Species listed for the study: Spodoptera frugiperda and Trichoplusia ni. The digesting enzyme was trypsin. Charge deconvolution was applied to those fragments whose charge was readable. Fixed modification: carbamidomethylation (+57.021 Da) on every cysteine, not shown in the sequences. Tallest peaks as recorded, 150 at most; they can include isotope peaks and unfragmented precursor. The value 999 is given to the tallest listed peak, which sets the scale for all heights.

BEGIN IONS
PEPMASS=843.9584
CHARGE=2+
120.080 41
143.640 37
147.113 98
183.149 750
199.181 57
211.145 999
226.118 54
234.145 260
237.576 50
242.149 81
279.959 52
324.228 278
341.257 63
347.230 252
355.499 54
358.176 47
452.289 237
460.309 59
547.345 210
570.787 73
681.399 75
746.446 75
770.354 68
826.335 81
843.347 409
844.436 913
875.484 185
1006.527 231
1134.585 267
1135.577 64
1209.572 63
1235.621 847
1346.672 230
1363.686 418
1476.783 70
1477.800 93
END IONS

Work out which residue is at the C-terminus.
Lysine [K].

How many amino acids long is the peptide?
15 amino acid residues.

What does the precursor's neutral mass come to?
The m/z less the proton mass (1.00728), all multiplied by 2, is 1685.902 Da.

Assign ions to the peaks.
* 211.145 = b2
* 1235.621 = y11
* 183.149 = a2
* 1363.686 = y12
* 324.228 = b3
* 1134.585 = y10
* 234.145 = y2
* 347.230 = y3
* 452.289 = b4
* 1006.527 = y9
* 1346.672 = y12-NH3
* 547.345 = y5
* 875.484 = y8
* 147.113 = y1
* 242.149 = IQ internal
* 746.446 = y7
* 681.399 = b6
* 1476.783 = y13
* 460.309 = y4

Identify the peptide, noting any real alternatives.
PLIQTQMEQASILSK (prob. 99%)

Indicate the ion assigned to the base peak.
m/z 211.145 is identified as b2, representing the first 2 residues (PL), charge 1+.

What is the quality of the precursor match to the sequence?
The theoretical m/z is 843.9584, which gives an error of 0.0 ppm.

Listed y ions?
y1, y2, y3, y4, y5, y7, y8, y9, y10, y11, y12 and y13.